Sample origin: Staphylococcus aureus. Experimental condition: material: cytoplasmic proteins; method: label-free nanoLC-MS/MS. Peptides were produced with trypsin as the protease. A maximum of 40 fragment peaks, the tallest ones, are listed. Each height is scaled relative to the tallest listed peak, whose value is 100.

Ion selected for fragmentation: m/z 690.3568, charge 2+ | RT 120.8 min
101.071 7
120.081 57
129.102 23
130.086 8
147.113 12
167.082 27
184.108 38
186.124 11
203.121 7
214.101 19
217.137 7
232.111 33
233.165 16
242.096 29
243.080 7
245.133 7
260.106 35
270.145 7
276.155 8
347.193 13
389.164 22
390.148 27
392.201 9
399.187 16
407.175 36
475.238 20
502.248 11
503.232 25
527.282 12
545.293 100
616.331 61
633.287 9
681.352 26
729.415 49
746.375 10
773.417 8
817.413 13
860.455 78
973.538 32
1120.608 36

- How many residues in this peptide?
  A total of 12 residues.

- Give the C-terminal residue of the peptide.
  Lysine, symbol K.

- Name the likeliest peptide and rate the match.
  - QMFIMLAPTAEK (high, 99%)

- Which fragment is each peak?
  101.071 -> a1, 120.081 -> imm(F), 129.102 -> y1-H2O, 130.086 -> y1-NH3, 147.113 -> y1, 217.137 -> int IM-CO, 232.111 -> a2, 242.096 -> b2-H2O, 243.080 -> b2-NH3, 245.133 -> int IM, 260.106 -> b2, 270.145 -> int APT, 276.155 -> y2, 347.193 -> y3, 389.164 -> b3-H2O, 390.148 -> b3-NH3, 392.201 -> int MFI, 399.187 -> int PTAE, 407.175 -> b3, 502.248 -> b4-H2O, 503.232 -> b4-NH3, 527.282 -> y5-H2O, 545.293 -> y5, 616.331 -> y6, 633.287 -> b5-H2O, 681.352 -> precursor-H2O(2+), 729.415 -> y7, 746.375 -> b6-H2O, 817.413 -> b7-H2O, 860.455 -> y8, 973.538 -> y9, 1120.608 -> y10

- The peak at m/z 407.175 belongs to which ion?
  At m/z 407.175: b3, corresponding to the first 3 residues (QMF), charge 1+.

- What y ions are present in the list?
  y1, y2, y3, y5, y6, y7, y8, y9 and y10.